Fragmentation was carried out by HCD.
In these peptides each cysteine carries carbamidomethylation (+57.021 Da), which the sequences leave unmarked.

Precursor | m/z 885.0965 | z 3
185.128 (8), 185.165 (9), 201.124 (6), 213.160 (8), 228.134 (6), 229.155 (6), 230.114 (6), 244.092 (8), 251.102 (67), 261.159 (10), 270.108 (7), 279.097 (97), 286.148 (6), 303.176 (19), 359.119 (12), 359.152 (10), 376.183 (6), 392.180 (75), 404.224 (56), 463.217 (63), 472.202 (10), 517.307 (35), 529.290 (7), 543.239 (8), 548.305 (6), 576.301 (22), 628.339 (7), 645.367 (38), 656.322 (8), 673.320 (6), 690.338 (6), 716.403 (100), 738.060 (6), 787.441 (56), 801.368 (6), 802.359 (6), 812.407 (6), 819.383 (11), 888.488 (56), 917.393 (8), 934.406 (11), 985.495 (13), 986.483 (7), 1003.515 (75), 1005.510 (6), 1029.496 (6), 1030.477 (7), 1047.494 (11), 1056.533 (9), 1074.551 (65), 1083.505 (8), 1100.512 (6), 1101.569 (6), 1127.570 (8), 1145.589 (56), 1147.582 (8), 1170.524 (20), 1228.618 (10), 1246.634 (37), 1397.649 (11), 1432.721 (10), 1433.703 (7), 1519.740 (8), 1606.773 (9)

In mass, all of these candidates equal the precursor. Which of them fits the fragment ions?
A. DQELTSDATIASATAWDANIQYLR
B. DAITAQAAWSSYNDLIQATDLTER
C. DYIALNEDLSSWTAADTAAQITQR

Option C. In terms of matched b and y ions, the counts are 1 for A, 0 for B and 22 for C.

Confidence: secure
Ions assigned:
| m/z | ion |
|---|---|
| 303.18 | y2 |
| 404.22 | y3 |
| 517.31 | y4 |
| 645.37 | y5 |
| 716.40 | y6 |
| 787.44 | y7 |
| 888.49 | y8 |
| 1003.52 | y9 |
| 1074.55 | y10 |
| 1145.59 | y11 |
| 1246.63 | y12 |
| 1432.72 | y13 |
| 1519.74 | y14 |
| 1606.77 | y15 |
| 279.10 | b2 |
| 392.18 | b3 |
| 463.22 | b4 |
| 576.30 | b5 |
| 690.34 | b6 |
| 819.38 | b7 |
| 934.41 | b8 |
| 1047.49 | b9 |
| 286.15 | y2-NH3 |
| 628.34 | y5-NH3 |
| 985.50 | y9-H2O |
| 986.48 | y9-NH3 |
| 1056.53 | y10-H2O |
| 1127.57 | y11-H2O |
| 1228.62 | y12-H2O |
| 673.32 | b6-NH3 |
| 801.37 | b7-H2O |
| 802.36 | b7-NH3 |
| 917.39 | b8-NH3 |
| 1030.48 | b9-NH3 |
| 251.10 | a2 |
| 548.31 | a5 |
| 185.13 | internal-IA |
| 201.12 | internal-LS |
| 228.13 | internal-LN |
| 230.11 | internal-TQ |
| 244.09 | internal-NE |
| 359.12 | internal-NED |
| 359.15 | internal-TAAD |
| 472.20 | internal-LNED |